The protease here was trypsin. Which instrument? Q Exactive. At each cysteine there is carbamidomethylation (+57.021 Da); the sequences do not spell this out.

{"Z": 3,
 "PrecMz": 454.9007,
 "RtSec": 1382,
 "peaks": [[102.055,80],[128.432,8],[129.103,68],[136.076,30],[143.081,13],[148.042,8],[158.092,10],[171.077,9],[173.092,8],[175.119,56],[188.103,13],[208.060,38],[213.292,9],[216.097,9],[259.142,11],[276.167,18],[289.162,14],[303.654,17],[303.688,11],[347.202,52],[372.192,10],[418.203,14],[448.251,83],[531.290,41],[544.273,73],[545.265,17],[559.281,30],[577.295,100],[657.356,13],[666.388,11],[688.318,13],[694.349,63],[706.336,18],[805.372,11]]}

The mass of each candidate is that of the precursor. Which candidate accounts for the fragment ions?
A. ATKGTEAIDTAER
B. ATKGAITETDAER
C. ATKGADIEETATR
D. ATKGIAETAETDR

C

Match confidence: confident
Peaks accounted for:
  175.119 y1
  276.167 y2
  347.202 y3
  448.251 y4
  577.295 y5
  706.336 y6
  173.092 b2
  544.273 b6
  657.356 b7
  158.092 y1-NH3
  259.142 y2-NH3
  559.281 y5-H2O
  102.055 imm E